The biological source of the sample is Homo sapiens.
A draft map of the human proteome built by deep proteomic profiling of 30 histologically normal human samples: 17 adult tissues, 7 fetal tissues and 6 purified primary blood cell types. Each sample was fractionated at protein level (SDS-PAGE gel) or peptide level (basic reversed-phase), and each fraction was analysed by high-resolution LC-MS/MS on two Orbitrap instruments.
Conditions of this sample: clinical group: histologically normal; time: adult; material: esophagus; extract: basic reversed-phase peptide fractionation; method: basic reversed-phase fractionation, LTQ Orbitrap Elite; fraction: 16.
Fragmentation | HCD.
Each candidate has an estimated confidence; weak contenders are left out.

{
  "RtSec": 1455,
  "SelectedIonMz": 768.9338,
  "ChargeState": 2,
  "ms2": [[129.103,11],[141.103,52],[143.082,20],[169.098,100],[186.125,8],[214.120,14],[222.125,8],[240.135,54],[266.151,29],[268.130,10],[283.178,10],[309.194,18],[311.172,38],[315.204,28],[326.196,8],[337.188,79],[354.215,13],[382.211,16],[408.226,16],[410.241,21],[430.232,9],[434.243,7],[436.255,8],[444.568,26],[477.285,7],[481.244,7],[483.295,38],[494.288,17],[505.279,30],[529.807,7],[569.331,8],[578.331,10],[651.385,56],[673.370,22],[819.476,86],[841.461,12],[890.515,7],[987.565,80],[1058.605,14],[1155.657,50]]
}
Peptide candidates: {"AAAPAPAPAPAPAPAPAK": 0.99}
Formula: C71H113N19O19
Calculated monoisotopic mass: 1535.8460 Da
Matched intensity: 85%
Residues the ladder does not order: P10-A11, P12-A13, P14-A15, P16-K18
Fragment assignments:
mz,ion
315.204,y(3)
483.295,y(5)
651.385,y(7)
819.476,y(9)
410.241,y(9)^2
890.515,y(10)
987.565,y(11)
494.288,y(11)^2
1058.605,y(12)
529.807,y(12)^2
1155.657,y(13)
578.331,y(13)^2
143.082,b(2)
214.120,b(3)
311.172,b(4)
382.211,b(5)
129.103,y(1)-18
186.125,a(3)
283.178,a(4)
354.215,a(5)
141.103,internal AP-28
169.098,internal AP
240.135,internal AAP
266.151,internal PAP
337.188,internal APAP
434.243,internal PAPAP
505.279,internal PAPAPA